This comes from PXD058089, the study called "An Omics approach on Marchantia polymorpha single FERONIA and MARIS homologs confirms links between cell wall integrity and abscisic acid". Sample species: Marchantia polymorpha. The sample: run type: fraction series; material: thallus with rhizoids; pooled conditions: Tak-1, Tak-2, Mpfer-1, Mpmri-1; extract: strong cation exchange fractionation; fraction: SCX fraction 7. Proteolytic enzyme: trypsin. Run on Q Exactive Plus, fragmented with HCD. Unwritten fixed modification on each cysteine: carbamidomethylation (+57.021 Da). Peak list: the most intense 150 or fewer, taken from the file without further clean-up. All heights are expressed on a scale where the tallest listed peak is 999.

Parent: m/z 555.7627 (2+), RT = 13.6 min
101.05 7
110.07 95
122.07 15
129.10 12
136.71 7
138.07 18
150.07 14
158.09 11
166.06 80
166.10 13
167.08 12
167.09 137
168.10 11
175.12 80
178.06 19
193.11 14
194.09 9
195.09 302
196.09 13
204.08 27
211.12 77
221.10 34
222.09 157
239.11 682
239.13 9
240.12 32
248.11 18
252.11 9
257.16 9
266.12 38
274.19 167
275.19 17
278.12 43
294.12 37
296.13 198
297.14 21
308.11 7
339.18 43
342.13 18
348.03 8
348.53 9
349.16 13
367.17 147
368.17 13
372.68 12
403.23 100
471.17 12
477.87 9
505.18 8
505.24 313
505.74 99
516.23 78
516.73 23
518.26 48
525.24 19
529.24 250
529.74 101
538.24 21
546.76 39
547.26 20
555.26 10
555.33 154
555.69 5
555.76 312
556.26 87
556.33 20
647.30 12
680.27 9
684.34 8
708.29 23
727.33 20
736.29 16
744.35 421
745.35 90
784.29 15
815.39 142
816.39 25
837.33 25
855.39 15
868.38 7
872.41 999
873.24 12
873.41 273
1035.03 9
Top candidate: THGAPEDEVR
Confidence in the match: 99%
Modifications: none
Share of listed intensity explained: 79%
Backbone bonds with an ion: 9 of 9
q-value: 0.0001
Observed mass: 1109.511 Da
Ion assignments:
- 872.41: y8
- 239.11: b2
- 744.35: y6
- 505.24: y9++
- 555.76: precursor++
- 195.09: int HG
- 873.41: y8 isotope
- 296.13: b3
- 274.19: y2
- 367.17: b4
- 815.39: y7
- 167.09: int HG-CO
- 403.23: y3
- 505.74: y9++ isotope
- 110.07: imm H
- 745.35: y6 isotope
- 175.12: y1
- 211.12: a2
- 518.26: y4
- 339.18: a4
- 278.12: b3-H2O
- 546.76: precursor-H2O++
- 266.12: int HGA
- 221.10: b2-H2O
- 240.12: b2 isotope
- 816.39: y7 isotope
- 837.33: b8
- 708.29: b7
- 297.14: b3 isotope
- 727.33: y6-NH3
- 547.26: precursor-H2O++ isotope
- 342.13: int PED
- 275.19: y2 isotope
- 855.39: y8-NH3
- 349.16: b4-H2O
- 196.09: int HG isotope
- 368.17: b4 isotope
- 372.68: y6++
- 471.17: int PEDE
- 647.30: y5
- 168.10: int HG-CO isotope
- 158.09: y1-NH3
- 257.16: y2-NH3